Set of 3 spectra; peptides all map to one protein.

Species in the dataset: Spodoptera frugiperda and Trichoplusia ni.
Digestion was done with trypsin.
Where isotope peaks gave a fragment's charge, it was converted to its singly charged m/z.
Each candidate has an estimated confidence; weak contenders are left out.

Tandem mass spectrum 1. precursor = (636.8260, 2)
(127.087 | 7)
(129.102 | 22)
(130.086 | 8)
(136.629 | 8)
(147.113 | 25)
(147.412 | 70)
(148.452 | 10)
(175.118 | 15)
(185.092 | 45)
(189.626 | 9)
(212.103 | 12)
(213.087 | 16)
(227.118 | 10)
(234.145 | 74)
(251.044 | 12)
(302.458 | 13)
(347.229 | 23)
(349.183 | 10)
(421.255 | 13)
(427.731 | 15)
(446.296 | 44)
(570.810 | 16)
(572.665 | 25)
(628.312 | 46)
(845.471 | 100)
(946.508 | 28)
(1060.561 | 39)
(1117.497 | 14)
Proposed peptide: DPNTGQDVVLSK (99%)
Marked peaks: y1-H2O+ at 129.102 | y1-NH3+ at 130.086 | y1+ at 147.113 | a2+ at 185.092 | int. PN at 212.103 | b2+ at 213.087 | y2+ at 234.145 | y3+ at 347.229 | y4+ at 446.296 | p-NH3++ at 628.312 | y8+ at 845.471 | y10+ at 1060.561

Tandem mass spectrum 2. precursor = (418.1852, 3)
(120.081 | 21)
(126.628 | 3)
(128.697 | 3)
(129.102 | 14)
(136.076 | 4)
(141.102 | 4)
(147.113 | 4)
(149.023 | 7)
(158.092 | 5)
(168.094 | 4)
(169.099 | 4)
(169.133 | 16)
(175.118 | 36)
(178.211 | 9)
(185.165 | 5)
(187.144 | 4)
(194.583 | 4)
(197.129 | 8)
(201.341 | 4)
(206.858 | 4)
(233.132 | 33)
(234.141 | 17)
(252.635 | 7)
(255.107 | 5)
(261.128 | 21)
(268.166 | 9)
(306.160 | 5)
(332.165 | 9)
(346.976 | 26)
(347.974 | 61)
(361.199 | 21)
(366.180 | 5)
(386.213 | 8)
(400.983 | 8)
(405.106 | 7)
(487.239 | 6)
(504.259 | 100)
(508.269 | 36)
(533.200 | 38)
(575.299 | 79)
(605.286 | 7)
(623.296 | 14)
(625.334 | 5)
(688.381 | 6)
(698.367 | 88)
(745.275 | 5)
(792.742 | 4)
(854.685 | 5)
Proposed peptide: KC(+57.02)EDPDFWR (99%)
Marked peaks: imm F at 120.081 | y1-NH3+ at 158.092 | y1+ at 175.118 | y2+ at 361.199 | int. C(+57.02)ED at 405.106 | y3+ at 508.269 | b4+ at 533.200 | y4-H2O+ at 605.286 | y4+ at 623.296 | b6+ at 745.275

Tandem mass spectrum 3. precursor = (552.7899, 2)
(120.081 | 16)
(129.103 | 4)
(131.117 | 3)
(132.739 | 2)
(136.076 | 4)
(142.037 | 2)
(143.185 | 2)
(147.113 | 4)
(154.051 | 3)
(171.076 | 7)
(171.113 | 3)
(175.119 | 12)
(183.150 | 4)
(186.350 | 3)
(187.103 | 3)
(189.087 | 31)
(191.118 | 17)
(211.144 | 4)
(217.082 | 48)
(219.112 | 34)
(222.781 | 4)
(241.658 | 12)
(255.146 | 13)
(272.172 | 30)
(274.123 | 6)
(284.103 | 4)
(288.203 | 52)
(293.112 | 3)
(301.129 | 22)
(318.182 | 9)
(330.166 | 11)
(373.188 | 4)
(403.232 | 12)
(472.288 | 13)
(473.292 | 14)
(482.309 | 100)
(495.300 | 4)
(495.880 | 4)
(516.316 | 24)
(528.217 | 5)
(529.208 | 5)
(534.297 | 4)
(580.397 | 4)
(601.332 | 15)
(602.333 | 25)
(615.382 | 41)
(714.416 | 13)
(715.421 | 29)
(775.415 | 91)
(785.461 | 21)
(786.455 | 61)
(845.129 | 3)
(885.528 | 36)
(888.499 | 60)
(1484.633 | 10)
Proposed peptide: SELC(+57.02)VLDLR (99%)
Marked peaks: y1+ at 175.119 | a2+ at 189.087 | b2+ at 217.082 | y2+ at 288.203 | b3+ at 330.166 | y3+ at 403.232 | y4+ at 516.316 | y5+ at 615.382 | y6+ at 775.415 | y7+ at 888.499

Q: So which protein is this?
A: Ribosome biogenesis protein BOP1 homolog (LOC113506586, A0A7E5WWI9, Trichoplusia ni).

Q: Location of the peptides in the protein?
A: KCEDPDFWR (241-249), DPNTGQDVVLSK (253-264), SELCVLDLR (802-810).

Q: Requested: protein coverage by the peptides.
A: 4%, that is 30 of 831 residues.